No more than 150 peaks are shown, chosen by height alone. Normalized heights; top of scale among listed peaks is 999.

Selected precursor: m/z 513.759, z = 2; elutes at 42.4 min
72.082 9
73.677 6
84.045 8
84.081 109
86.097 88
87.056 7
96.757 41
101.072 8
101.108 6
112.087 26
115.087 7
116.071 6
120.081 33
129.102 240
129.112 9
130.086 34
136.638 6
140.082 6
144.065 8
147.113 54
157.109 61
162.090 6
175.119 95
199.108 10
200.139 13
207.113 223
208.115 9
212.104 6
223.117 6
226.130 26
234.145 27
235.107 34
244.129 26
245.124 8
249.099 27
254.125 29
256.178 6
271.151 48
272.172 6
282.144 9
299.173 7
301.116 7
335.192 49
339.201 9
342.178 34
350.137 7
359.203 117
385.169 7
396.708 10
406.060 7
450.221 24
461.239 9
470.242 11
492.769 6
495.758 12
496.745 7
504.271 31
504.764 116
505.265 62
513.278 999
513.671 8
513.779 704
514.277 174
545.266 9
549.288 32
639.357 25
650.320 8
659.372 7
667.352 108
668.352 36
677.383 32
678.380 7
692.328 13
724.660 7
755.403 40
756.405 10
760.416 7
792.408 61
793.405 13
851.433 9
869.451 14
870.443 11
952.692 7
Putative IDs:
* SFDKVDTSK: 99%
Modifications: none | Elemental formula: C44H71N11O17 | Monoisotopic mass: 1025.5029 Da | Matched intensity: 25% | Bond coverage: 8 of 8 | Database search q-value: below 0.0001 | Precursor neutral mass: 1025.503 Da | Stretches of unproven order: none
Peak assignments: {"72.082": "imm V", "84.081": "imm K-NH3", "101.108": "imm K", "120.081": "imm F", "129.102": "y1-H2O", "130.086": "y1-NH3", "147.113": "y1", "207.113": "a2", "208.115": "a2 M+1", "234.145": "y2", "235.107": "b2", "335.192": "y3", "350.137": "b3", "396.708": "y7²⁺", "450.221": "y4", "461.239": "y8-H2O²⁺", "470.242": "y8²⁺", "549.288": "y5", "659.372": "y6-H2O", "677.383": "y6", "678.380": "y6 M+1", "692.328": "b6", "792.408": "y7", "793.405": "y7 M+1"}
Looks chimeric with: RNPIGEPSR [z=2] - y1 175.119, b2 271.151, y3 359.203, y5 545.266, b6 667.352, y7 755.403, b8 851.433, y8 869.451

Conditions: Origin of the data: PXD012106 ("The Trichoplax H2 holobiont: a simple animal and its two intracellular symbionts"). The material is from Trichoplax sp. H2. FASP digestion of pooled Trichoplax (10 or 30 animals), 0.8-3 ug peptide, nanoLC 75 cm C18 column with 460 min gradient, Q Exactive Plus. The sample: material: whole animals. The proteins were cleaved with trypsin. Ions fragmented via HCD.